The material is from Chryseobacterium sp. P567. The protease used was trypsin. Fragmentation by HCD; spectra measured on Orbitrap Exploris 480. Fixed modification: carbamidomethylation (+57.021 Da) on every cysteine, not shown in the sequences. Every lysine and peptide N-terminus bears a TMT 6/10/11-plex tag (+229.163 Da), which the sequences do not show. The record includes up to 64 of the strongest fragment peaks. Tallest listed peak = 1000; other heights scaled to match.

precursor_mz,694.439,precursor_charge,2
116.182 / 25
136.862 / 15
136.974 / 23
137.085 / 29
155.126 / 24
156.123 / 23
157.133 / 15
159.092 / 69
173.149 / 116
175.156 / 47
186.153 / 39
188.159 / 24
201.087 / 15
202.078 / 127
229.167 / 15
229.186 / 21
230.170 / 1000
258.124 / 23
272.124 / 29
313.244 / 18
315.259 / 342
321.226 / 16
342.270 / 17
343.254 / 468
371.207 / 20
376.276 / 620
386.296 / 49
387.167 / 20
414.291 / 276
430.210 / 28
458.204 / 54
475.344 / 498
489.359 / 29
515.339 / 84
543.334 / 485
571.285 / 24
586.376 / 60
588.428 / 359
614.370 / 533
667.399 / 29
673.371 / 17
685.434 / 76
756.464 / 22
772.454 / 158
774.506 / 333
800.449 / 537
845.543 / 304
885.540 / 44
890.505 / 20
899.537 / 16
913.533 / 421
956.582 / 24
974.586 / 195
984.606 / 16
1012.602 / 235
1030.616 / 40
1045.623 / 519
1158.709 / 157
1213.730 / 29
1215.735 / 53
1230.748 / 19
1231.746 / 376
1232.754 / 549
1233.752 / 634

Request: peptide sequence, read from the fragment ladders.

From precursor m/z 694.439 and charge 2+, the neutral mass comes to 1386.863 Da.

y ladder, read from the C-terminal end, beginning with water plus a proton (19.018):
y1 376.276: +357.258 = K(+229.16)
y2 475.344: +99.068 = V
y3 588.428: +113.084 = L/I
y4 774.506: +186.078 = W
y5 845.543: +71.037 = A
y6 974.586: +129.043 = E
y7 1045.623: +71.037 = A
From: last y ion; to: whole peptide (MH+); difference: 342.25 = L/I with the terminal +229.16

Start at 1.007 (a proton) and follow the b series from the N-terminus:
b1 343.254: +342.247 = L/I with the terminal +229.16
b2 414.291: +71.037 = A
b3 543.334: +129.043 = E
b4 614.370: +71.036 = A
b5 800.449: +186.079 = W
b6 913.533: +113.084 = L/I
b7 1012.602: +99.069 = V
The whole peptide (MH+ - H2O) lies 357.26 above the last b ion, matching K(+229.16)

Matched to IAEAWIVK, 1386.864 Da calc. Note that the steps do not separate L from I.

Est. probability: 0.99
Matched peaks:
y1 376.276
y2 475.344
y3 588.428
y4 774.506
y5 845.543
y6 974.586
y7 1045.623
b1 343.254
b2 414.291
b3 543.334
b4 614.370
b5 800.449
b6 913.533
b7 1012.602
y6-H2O 956.582
a1 315.259
a2 386.296
a3 515.339
a4 586.376
a5 772.454
a6 885.540
a7 984.606
parent-H2O(2+) 685.434
internal AE 201.087
internal AW 258.124
internal AEA 272.124
internal AWI 371.207
internal EAW 387.167
internal AEAW 458.204
imm W 159.092
cleaved tag 230.170